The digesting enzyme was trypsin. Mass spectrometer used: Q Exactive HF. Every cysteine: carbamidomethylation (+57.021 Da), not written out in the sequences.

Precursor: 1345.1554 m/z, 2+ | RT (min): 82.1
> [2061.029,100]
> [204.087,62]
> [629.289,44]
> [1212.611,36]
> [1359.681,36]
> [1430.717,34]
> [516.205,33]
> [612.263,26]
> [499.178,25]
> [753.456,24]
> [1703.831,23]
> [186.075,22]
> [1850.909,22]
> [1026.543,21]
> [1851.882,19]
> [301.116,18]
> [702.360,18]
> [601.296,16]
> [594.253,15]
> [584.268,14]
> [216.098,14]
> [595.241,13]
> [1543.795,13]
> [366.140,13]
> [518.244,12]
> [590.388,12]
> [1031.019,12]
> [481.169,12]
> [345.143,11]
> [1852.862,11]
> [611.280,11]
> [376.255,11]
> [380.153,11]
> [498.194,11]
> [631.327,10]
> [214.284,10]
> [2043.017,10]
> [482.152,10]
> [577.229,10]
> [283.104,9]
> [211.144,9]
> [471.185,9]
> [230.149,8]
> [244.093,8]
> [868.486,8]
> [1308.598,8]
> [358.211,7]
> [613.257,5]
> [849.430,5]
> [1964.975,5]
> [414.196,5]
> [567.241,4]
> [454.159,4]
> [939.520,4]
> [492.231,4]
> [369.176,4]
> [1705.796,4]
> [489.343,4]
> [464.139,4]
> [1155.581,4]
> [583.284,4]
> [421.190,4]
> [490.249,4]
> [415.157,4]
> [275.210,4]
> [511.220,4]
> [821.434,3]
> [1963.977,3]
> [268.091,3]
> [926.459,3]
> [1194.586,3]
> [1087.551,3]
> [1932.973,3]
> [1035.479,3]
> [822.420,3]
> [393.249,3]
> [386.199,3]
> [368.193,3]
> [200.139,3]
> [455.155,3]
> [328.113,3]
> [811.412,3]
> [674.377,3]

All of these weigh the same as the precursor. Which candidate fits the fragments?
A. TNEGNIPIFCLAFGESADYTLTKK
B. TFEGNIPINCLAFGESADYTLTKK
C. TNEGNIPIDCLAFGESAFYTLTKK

(A)
Per candidate, the matched b and y ions number 23 for A, 14 for B and 14 for C.

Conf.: 90%
Peak identities: 275.210: y(2), 376.255: y(3), 489.343: y(4), 590.388: y(5), 753.456: y(6), 868.486: y(7), 939.520: y(8), 1026.543: y(9), 1155.581: y(10), 1212.611: y(11), 1359.681: y(12), 1430.717: y(13), 1543.795: y(14), 1703.831: y(15), 1850.909: y(16), 1963.977: y(17), 2061.029: y(18), 1031.019: y(18)++, 1087.551: y(19)++, 216.098: b(2), 345.143: b(3), 516.205: b(5), 629.289: b(6), 1194.586: y(11)-H2O, 2043.017: y(18)-H2O, 328.113: b(3)-NH3, 498.194: b(5)-H2O, 499.178: b(5)-NH3, 611.280: b(6)-H2O, 612.263: b(6)-NH3, 601.296: a(6), 211.144: int IP, 230.149: int TK, 244.093: int NE, 283.104: int NEG-H2O, 301.116: int NEG, 358.211: int PIF, 414.196: int EGNI, 415.157: int NEGN, 421.190: int IFC, 492.231: int FCLA, 518.244: int PIFC, 631.327: int PIFCL, 702.360: int PIFCLA, 1964.975: y(17) isotope